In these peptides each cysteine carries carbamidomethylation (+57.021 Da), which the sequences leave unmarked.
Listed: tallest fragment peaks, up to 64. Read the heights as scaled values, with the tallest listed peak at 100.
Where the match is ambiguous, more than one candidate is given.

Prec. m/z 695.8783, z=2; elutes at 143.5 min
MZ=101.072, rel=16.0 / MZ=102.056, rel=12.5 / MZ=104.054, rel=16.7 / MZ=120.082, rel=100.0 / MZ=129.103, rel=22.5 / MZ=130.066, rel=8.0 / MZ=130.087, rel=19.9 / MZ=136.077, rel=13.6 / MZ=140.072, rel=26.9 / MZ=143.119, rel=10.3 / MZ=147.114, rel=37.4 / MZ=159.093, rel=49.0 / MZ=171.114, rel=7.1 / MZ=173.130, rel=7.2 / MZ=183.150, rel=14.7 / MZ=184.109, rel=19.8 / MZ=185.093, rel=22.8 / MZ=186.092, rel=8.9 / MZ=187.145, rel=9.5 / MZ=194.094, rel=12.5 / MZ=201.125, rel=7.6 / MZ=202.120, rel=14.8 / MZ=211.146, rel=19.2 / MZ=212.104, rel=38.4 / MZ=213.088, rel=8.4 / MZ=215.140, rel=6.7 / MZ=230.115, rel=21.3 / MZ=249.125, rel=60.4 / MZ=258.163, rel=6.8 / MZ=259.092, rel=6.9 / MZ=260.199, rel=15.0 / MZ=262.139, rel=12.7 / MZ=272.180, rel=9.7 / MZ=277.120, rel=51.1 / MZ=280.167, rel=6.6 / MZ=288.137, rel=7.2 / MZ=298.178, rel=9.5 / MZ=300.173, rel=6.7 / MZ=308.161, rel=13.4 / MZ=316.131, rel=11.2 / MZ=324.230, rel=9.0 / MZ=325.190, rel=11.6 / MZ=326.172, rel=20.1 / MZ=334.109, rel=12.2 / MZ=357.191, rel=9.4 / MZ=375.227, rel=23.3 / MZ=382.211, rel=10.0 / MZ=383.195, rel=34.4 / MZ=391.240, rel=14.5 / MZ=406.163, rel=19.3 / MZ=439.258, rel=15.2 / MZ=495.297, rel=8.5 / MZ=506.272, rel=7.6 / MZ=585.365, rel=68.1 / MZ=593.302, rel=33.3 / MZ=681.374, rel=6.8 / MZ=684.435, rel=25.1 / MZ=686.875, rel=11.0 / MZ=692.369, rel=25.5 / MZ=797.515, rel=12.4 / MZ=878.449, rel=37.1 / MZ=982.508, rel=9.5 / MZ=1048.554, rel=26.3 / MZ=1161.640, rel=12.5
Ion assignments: 147.114 = y1, 260.199 = y2, 391.240 = y3, 506.272 = y4, 593.302 = y5, 692.369 = y6, 878.449 = y7, 1048.554 = y9, 1161.640 = y10, 230.115 = b2, 129.103 = y1-H2O, 130.087 = y1-NH3, 212.104 = b2-H2O, 213.088 = b2-NH3, 325.190 = b3-H2O, 326.172 = b3-NH3, 382.211 = b4-H2O, 383.195 = b4-NH3, 495.297 = b5-H2O, 681.374 = b6-H2O, 982.508 = b9-H2O, 101.072 = a1, 202.120 = a2, 686.875 = parent-H2O²⁺, 143.119 = internal IG-CO, 171.114 = internal IG, 187.145 = internal TI-CO, 215.140 = internal TI, 272.180 = internal LW-CO, 300.173 = internal LW, 334.109 = internal SDM, 357.191 = internal GLW, 104.054 = immonium M, 159.093 = immonium W
Shortlist:
1. QTIGLWVSDMLK | very strong
Formula: C63H103N15O18S
Calculated mass: 1389.7326 Da
Mass error: +6.8 ppm
Share of listed intensity explained: 49%
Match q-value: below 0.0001
From protein: CAAX prenyl protease (STE24, A0A1D8PL01)
Taxon: Candida albicans

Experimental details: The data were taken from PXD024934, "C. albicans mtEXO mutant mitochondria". In terms of species, the sample is from Candida albicans. Sample details: material: isolated mitochondria; extract: FASP trypsin digest. The digesting enzyme was trypsin. Note that the data were acquired on LTQ Orbitrap Elite with HCD fragmentation.